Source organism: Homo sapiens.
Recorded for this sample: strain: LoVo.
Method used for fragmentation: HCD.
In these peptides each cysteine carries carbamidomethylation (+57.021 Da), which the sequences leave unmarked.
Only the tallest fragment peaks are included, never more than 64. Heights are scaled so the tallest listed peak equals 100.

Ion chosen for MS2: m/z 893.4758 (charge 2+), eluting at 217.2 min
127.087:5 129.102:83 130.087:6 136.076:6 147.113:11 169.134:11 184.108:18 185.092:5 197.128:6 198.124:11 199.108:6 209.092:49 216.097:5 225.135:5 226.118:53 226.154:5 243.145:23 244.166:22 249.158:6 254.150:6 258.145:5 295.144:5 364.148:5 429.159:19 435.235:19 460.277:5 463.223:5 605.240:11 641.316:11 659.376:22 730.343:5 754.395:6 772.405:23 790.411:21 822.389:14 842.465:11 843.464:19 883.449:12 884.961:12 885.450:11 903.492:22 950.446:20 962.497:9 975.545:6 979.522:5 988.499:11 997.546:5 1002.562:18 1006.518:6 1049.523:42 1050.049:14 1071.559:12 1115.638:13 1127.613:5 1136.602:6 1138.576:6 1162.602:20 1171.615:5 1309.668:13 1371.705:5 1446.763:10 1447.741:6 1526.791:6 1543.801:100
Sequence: NKPTDDIVLMAQALEK (prob. 99%)
PTMs: none
Chemical formula: C77H132N20O26S
Calculated mass: 1784.9342 Da
Precursor mass error: +1.6 ppm
Intensity explained: 52%
Fragment ions:
129.102  y1-H2O
130.087  y1-NH3
147.113  y1
199.108  internal PT
225.135  b2-H2O
226.118  b2-NH3
226.154  internal KP
243.145  b2
258.145  y2-H2O
429.159  internal PTDD
460.277  y4
641.316  internal PTDDIV
659.376  y6
772.405  y14^2
790.411  y7
883.449  b8
884.961  prec-NH3^2
903.492  y8
1002.562  y9
1115.638  y10
1446.763  y13
1526.791  y14-NH3
1543.801  y14